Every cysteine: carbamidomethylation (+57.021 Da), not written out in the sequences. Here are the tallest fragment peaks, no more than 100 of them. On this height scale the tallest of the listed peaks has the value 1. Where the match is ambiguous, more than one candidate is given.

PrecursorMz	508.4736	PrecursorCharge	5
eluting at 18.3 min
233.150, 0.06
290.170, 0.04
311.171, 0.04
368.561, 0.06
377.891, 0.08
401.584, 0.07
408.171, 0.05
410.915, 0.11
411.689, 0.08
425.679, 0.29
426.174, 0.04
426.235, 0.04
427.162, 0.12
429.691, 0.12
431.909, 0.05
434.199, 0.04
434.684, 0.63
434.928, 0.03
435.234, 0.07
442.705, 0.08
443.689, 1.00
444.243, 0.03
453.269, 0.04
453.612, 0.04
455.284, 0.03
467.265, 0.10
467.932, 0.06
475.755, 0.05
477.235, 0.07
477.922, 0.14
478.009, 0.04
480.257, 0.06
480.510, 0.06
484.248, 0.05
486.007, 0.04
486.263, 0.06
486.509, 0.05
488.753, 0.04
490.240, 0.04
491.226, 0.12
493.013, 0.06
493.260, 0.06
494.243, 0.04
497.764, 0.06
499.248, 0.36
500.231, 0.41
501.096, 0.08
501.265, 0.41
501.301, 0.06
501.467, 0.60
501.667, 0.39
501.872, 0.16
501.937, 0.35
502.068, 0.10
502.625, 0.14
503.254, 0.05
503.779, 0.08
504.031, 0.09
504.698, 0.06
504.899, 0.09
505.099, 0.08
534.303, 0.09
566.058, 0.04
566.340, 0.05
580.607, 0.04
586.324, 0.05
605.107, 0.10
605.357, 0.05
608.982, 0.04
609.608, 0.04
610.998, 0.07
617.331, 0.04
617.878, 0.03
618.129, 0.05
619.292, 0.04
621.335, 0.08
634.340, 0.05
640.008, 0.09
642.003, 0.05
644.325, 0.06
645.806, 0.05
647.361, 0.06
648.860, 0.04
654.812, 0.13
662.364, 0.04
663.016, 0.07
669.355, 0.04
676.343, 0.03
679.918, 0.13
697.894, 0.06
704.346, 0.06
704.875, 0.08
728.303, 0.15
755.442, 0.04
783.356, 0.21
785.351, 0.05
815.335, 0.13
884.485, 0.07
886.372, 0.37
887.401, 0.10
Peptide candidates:
1. SGRYAGKKAVIVANKDDGSSVRPY [probable]
PTMs: none; Elemental formula: C110H180N34O35; Calculated mass: 2537.3350 Da; Precursor error: -1.3 ppm; Intensity explained: 9%; Backbone bonds with an ion: 7 of 23; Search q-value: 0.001; From protein: 60S ribosomal protein L27 (CHLRE_17g701650v5, A8IQC1); Residues: 15-38; Neutral mass: 2537.332 Da
Identified fragments:
y5^2	311.17
b11^3	377.89
b12^3	410.92
y3	435.23
y4	534.30
b11^2	566.34
b18^3	611.00
y11^2	619.29
y5	621.34
b19^3	640.01
y12-H2O^2	645.81
y12^2	654.81
y13^2	704.35

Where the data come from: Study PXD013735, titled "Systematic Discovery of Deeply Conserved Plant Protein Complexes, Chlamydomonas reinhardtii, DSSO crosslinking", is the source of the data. Source organism: Chlamydomonas reinhardtii. Sample conditions: run type: fraction series; strain: UTEX 90; material: whole-cell native extract; treatment: DSSO crosslinking (0.5 mM, 1 hour); extract: size exclusion chromatography fraction of native extract; fraction: SEC fraction 6. Enzyme used for proteolysis: chymotrypsin. Fragment spectra were generated by CID and measured on Orbitrap Fusion Lumos.